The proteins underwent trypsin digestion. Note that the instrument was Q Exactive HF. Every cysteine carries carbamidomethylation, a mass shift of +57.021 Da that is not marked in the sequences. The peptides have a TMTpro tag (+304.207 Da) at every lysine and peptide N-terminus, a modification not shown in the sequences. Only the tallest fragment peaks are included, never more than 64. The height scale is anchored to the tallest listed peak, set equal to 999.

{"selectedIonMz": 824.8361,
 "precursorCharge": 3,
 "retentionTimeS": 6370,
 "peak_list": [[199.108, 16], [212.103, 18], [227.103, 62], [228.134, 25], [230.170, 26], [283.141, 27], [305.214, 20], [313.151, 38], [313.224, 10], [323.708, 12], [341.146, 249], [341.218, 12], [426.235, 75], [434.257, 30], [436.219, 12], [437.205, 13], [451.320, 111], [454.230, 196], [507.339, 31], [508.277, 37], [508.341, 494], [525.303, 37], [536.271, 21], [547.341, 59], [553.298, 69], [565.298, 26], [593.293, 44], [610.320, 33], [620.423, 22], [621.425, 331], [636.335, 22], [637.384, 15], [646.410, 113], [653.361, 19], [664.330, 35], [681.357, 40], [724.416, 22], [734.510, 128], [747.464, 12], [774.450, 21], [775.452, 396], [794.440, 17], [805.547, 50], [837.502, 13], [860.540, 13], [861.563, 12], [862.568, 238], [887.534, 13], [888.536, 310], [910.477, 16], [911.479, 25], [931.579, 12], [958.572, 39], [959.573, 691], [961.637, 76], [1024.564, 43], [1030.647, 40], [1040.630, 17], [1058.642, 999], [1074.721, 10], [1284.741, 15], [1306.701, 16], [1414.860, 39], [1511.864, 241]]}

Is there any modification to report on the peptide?
No, there is none to report.

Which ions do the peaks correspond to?
451.32: y1+ +K, 508.34: y2+ +G, 621.43: y3+ +L, 734.51: y4+ +I, 805.55: y5+ +A, 862.57: y6+ +G, 961.64: y7+ +V, 1074.72: y8+ +L, 1414.86: y11+ +PEN, 434.26: b1+ +E, 547.34: b2+ +L, 646.41: b3+ +V, 775.45: b4+ +E, 888.54: b5+ +I, 959.57: b6+ +A, 1058.64: b7+ +V, 1284.74: b9+ +PE, 1511.86: b11+ +NL, 1040.63: b7-H2O+, 860.54: a5+, 931.58: a6+, 1030.65: a7+, 199.11: internal-PE-CO, 227.10: internal-PE, 228.13: internal-NL, 341.15: internal-PEN, 341.22: internal-LVGA, 454.23: internal-PENL, 553.30: internal-PENLV, 610.32: internal-PENLVG, 305.21: intact tag

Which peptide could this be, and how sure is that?
ELVEIAVPENLVGAILGK (99%)

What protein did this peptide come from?
NOVA alternative splicing regulator 2 (Nova2, F1M4H5), residues 471 to 488.